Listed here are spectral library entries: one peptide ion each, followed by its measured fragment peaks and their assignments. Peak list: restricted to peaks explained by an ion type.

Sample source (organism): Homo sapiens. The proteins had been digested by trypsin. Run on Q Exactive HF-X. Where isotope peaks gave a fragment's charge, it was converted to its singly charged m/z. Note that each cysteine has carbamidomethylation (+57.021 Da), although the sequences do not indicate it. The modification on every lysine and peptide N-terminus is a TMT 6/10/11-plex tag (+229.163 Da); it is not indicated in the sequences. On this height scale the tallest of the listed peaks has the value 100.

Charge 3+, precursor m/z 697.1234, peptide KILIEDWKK
230.171 | 100 (cleaved tag)
376.277 | 34 (y1)
559.435 | 7 (a1)
587.430 | 22 (b1)
672.519 | 7 (a2)
700.513 | 12 (b2)
733.535 | 5 (y2)
785.603 | 4 (a3)
813.599 | 16 (b3)
919.615 | 67 (y3)
926.682 | 6 (b4)
1016.635 | 3 (y4-H2O)
1034.642 | 8 (y4)
1055.727 | 7 (b5)
1170.754 | 37 (b6)
1389.853 | 6 (y7)
Confidence in the match: firm, 99%